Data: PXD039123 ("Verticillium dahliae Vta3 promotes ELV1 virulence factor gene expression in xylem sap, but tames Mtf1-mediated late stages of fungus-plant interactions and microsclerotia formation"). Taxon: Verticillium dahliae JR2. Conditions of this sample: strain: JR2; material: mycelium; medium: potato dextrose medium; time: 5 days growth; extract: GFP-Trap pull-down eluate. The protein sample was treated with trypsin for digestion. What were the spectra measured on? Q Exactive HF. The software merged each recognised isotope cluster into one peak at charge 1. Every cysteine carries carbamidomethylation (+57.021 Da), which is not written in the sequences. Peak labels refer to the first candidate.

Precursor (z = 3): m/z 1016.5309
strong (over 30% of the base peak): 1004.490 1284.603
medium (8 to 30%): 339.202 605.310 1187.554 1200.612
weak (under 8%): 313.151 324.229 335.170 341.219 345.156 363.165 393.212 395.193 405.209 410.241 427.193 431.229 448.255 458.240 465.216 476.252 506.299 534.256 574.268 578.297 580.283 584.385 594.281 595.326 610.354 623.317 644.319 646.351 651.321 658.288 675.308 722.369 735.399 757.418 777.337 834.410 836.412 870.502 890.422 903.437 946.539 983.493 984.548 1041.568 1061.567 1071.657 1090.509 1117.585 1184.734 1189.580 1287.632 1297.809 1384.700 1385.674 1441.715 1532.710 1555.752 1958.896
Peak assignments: y11 at 1004.49, y13 at 1200.61, b6-H2O at 605.31, y16 at 1441.72, y6 at 580.28, b6 at 623.32, b4 at 363.17, y17 at 1555.75, b5 at 476.25, a4 at 335.17, y15 at 1384.70, a6 at 595.33, y7 at 651.32, y14 at 1287.63, internal PIL at 324.23, b5-H2O at 458.24, a5 at 448.26, y14^2+ at 644.32, internal PILSQA at 610.35, b9 at 946.54, b4-H2O at 345.16
Interpretation: TGGFLFPILSQAFINGPSPVPANAAGGSFGR, probability 90%
Elemental formula: C141H211N37O39; Calculated monoisotopic mass: 3046.5665 Da; Share of listed intensity explained: 40%; Bonds covered: 12 of 30; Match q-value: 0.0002; Measured neutral mass: 3046.571 Da; Residues the ladder does not order: T1-F4, P7-L9, S10-I14, P19-V20, P21-A24, G26-R31